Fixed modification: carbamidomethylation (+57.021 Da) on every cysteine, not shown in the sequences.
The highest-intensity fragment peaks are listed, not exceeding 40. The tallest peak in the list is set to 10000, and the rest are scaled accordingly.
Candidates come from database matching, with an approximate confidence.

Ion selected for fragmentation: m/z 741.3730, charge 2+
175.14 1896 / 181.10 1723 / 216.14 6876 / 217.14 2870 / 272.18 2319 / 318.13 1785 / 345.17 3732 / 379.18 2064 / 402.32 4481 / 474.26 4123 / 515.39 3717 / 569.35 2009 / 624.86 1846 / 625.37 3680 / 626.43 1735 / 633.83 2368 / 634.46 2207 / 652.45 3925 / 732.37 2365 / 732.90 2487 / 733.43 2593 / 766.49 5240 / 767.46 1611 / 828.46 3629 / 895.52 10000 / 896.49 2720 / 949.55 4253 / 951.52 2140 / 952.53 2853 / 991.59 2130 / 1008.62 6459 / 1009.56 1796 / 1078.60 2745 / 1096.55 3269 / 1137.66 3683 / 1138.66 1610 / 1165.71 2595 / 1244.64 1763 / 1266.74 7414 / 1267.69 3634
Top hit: SQEEIENHINLR (0.99)
Modifications: none; Elemental formula: C61H100N20O23; Error: +3.0 ppm; Share of listed intensity explained: 69%; Protein: H(+)-transporting two-sector ATPase (Nmar_1700, A9A2R9); Position in protein: 110-121; Taxon: Nitrosopumilus maritimus; Neutral mass: 1480.731 Da; Residues whose order the peaks leave open: S1-Q2, N10-L11
Fragment matches:
m/z 175.14: y1
m/z 402.32: y3
m/z 515.39: y4
m/z 652.45: y5
m/z 766.49: y6
m/z 895.52: y7
m/z 1008.62: y8
m/z 1137.66: y9
m/z 1266.74: y10
m/z 633.83: y10²⁺
m/z 216.14: b2
m/z 345.17: b3
m/z 474.26: b4
m/z 634.46: y5-H2O
m/z 991.59: y8-NH3
m/z 624.86: y10-H2O²⁺
m/z 569.35: b5-H2O
m/z 949.55: b8-H2O
m/z 732.37: parent-H2O²⁺
m/z 767.46: y6+i
m/z 896.49: y7+i
m/z 1009.56: y8+i
m/z 1138.66: y9+i
m/z 1267.69: y10+i

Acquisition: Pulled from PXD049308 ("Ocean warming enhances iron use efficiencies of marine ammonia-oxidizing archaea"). Species: Nitrosopumilus maritimus SCM1. enzyme=trypsin. Mass spectrometer: Orbitrap Fusion. Low-resolution MS/MS; allow 0.5 m/z on fragment masses.